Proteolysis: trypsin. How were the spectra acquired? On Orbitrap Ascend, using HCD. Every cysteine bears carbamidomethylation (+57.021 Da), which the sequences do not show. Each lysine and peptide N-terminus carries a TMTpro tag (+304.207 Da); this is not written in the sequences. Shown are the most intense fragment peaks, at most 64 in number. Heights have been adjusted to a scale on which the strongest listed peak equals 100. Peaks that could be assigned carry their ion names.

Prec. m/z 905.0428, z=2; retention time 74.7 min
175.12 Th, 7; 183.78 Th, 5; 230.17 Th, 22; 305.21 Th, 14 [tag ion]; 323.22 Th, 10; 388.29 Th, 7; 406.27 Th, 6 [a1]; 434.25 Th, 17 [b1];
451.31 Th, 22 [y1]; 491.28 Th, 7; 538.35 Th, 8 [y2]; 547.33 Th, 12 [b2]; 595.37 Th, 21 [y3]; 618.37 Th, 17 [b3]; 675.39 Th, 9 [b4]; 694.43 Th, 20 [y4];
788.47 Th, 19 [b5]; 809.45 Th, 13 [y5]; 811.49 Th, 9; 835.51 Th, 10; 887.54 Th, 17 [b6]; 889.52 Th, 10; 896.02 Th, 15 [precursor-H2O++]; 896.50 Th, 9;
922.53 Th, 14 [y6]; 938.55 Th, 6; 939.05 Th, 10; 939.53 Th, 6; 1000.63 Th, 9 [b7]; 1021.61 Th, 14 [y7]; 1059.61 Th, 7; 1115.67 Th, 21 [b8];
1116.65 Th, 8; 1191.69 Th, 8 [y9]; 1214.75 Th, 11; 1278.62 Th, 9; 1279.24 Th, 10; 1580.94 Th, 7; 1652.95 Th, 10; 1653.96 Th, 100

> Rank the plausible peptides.
1. EIAGIVLDVGSK	very strong, 99%

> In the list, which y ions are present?
y1, y2, y3, y4, y5, y6, y7 and y9.